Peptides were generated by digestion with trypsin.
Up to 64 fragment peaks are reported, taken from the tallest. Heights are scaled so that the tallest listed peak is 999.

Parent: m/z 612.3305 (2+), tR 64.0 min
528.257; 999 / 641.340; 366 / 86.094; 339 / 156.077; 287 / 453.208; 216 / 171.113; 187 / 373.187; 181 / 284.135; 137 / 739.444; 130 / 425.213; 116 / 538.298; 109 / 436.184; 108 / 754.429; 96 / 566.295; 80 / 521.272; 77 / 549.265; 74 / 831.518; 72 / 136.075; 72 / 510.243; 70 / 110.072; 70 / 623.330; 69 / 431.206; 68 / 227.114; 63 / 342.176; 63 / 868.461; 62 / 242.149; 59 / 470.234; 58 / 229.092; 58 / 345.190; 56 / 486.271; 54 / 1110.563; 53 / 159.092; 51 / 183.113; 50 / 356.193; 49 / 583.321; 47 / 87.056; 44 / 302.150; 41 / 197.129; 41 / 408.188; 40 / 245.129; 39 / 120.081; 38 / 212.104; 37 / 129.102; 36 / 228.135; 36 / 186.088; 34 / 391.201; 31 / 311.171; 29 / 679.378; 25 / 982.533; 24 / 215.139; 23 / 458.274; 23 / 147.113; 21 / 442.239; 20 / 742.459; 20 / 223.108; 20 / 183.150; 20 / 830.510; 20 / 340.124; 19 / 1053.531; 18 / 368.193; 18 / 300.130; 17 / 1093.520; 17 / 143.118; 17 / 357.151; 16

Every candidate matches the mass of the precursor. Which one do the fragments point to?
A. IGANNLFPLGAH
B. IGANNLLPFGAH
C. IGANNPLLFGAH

Option B: IGANNLLPFGAH.

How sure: secure
Peak identities: 86.09 imm L/I, 87.06 imm N, 110.07 imm H, 120.08 imm F, 143.12 a2, 156.08 y1, 171.11 b2, 186.09 internal AN, 227.11 y2, 228.14 internal NL, 229.09 internal NN, 242.15 b3, 245.13 internal PF, 284.14 y3, 300.13 internal ANN, 302.15 internal PFG, 342.18 internal NNL, 356.19 b4, 357.15 internal GANN, 373.19 internal PFGA, 431.21 y4, 442.24 a5, 453.21 b5-17, 470.23 b5, 528.26 y5, 566.30 b6-17, 583.32 b6, 641.34 y6, 679.38 b7-17, 754.43 y7, 868.46 y8, 1053.53 y10, 1110.56 y11